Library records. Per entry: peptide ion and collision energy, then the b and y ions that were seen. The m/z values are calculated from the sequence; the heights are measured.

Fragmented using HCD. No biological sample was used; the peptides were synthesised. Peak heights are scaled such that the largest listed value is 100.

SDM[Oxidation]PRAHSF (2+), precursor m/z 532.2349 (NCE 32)
898.384=3 b8
861.404=11 y7
811.352=57 b7
714.368=100 y6
674.293=22 b6
617.315=6 y5
603.255=9 b5
488.719=11 y8 2+
449.695=62 b8 2+
431.205=35 y7 2+
406.179=64 b7 2+
350.102=18 b3
337.650=3 b6 2+
253.118=88 y2
203.066=35 b2
166.086=46 y1

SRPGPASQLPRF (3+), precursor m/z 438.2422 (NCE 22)
894.479=2 b9
818.452=4 y7
781.395=28 b8
747.415=14 y6
660.383=18 y5
653.337=11 b7
574.320=4 b11 2+
566.305=30 b6
535.293=7 y10 2+
532.324=42 y4
447.743=25 b9 2+
419.240=100 y3
398.215=14 b4
391.201=18 b8 2+
374.211=8 y6 2+
330.695=3 y5 2+
327.172=26 b7 2+
322.187=4 y2
283.656=29 b6 2+
266.666=4 y4 2+
248.137=10 b5 2+
244.140=11 b2
210.124=10 y3 2+
166.086=9 y1

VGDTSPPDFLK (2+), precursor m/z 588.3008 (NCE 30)
1076.526=35 y10
1019.504=15 y9
904.477=19 y8
803.430=40 y7
716.398=100 y6
619.345=12 y5
522.292=2 y4
460.204=5 b5
407.265=6 y3
402.219=2 y7 2+
373.172=7 b4
358.703=8 y6 2+
272.124=18 b3
260.197=2 y2
157.097=13 b2
147.113=4 y1

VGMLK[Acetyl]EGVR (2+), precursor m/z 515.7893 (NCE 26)
931.503=76 y8
874.482=27 y7
856.460=2 b8
757.391=2 b7
743.441=77 y6
700.370=4 b6
630.357=100 y5
571.327=8 b5
466.255=21 y8 2+
460.251=53 y4
437.744=60 y7 2+
428.733=1 b8 2+
401.222=8 b4
372.224=30 y6 2+
331.209=24 y3
315.682=3 y5 2+
288.138=35 b3
274.187=4 y2
175.119=10 y1
157.097=14 b2

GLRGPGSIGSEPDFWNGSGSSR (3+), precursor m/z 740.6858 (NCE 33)
1482.624=4 y14
1425.603=2 y13
1370.670=9 b14
1338.571=2 y12
1223.601=29 b13
1209.528=89 y11
1112.476=27 y10
1011.522=85 b11
997.449=47 y9
882.479=22 b10
850.380=74 y8
835.900=2 b16 2+
795.447=24 b9
778.878=3 b15 2+
738.426=24 b8
685.839=2 b14 2+
664.301=100 y7
625.342=32 b7
612.304=5 b13 2+
605.268=29 y11 2+
554.791=2 b12 2+
550.258=72 y6
538.310=5 b6
506.265=3 b11 2+
493.237=14 y5
441.743=4 b10 2+
406.204=18 y4
398.227=3 b9 2+
384.235=7 b4
369.716=2 b8 2+
349.183=4 y3
327.214=11 b3
262.151=6 y2
175.119=11 y1
171.113=4 b2

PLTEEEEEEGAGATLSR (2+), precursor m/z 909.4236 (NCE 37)
1720.787=8 y16
1607.703=51 y15
1506.655=31 y14
1377.613=41 y13
1248.570=57 y12
1119.528=58 y11
990.485=59 y10
957.405=3 b8
861.442=66 y9
828.362=6 b7
732.400=100 y8
699.320=6 b6
675.378=17 y7
604.341=38 y6
570.277=11 b5
547.320=9 y5
476.283=16 y4
441.234=22 b4
375.235=12 y3
312.192=43 b3
262.151=18 y2
211.144=79 b2
175.119=29 y1

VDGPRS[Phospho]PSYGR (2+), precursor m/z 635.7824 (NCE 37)
1056.462=6 y9
1039.424=4 b9
692.276=4 b6
579.289=100 y5
528.735=57 y9 2+
525.278=9 b5
482.236=6 y4
395.204=11 y3
232.140=13 y2
175.119=25 y1

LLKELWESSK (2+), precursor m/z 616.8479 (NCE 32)
1119.604=9 y9
1006.520=75 y8
999.551=1 b8
912.519=3 b7
878.425=84 y7
783.476=3 b6
749.383=45 y6
636.299=38 y5
597.397=7 b5
560.306=33 y9 2+
503.764=100 y8 2+
484.313=20 b4
450.219=18 y4
355.270=4 b3
321.177=31 y3
234.145=13 y2
227.175=18 b2
147.113=11 y1

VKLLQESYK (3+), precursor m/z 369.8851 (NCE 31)
880.477=33 y7
767.393=47 y6
654.309=22 y5
582.397=2 b5
526.251=56 y4
504.790=16 y8 2+
454.339=9 b4
397.208=83 y3
341.255=38 b3
310.176=64 y2
228.171=36 b2
199.108=1 y3 2+
147.113=100 y1

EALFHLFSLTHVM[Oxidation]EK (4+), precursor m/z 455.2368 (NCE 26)
1107.550=2 y9
960.482=4 y8
760.366=7 y6
752.884=2 y12 2+
679.350=13 y11 2+
659.318=9 y5
610.821=26 y10 2+
563.632=8 y14 3+
554.279=20 y9 2+
539.953=32 y13 3+
522.259=12 y4
502.259=100 y12 3+
480.745=21 y8 2+
453.236=51 y11 3+
437.229=4 y7 2+
423.191=4 y3
380.687=10 y6 2+
330.163=7 y5 2+
201.087=2 b2
147.113=5 y1

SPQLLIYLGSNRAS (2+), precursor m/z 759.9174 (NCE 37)
1334.743=12 y12
1206.684=30 y11
1093.600=66 y10
980.516=93 y9
867.432=100 y8
815.466=1 b7
704.369=42 y7
652.403=6 b6
591.284=57 y6
539.319=27 b5
534.263=10 y5
447.231=5 y4
426.235=65 b4
333.188=5 y3
313.151=49 b3
185.092=16 b2

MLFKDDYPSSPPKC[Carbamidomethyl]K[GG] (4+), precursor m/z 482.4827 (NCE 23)
917.451=7 y7
913.412=35 b7
841.896=2 y13 2+
830.419=12 y6
768.362=4 y12 2+
750.349=33 b6
743.387=44 y5
704.314=2 y11 2+
646.334=41 y4
641.295=16 b11 2+
635.322=2 b5
599.294=35 y14 3+
592.768=3 b10 2+
561.600=55 y13 3+
556.258=7 b14 3+
512.577=3 y12 3+
507.755=100 y8 2+
505.736=6 b8 2+
459.229=8 y7 2+
457.210=14 b7 2+
421.186=6 y2
415.713=17 y6 2+
393.194=2 y9 3+
392.200=2 b3
375.678=10 b6 2+
372.197=95 y5 2+
338.839=56 y8 3+
323.671=2 y4 2+
277.478=1 y6 3+
261.156=5 y1
245.132=36 b2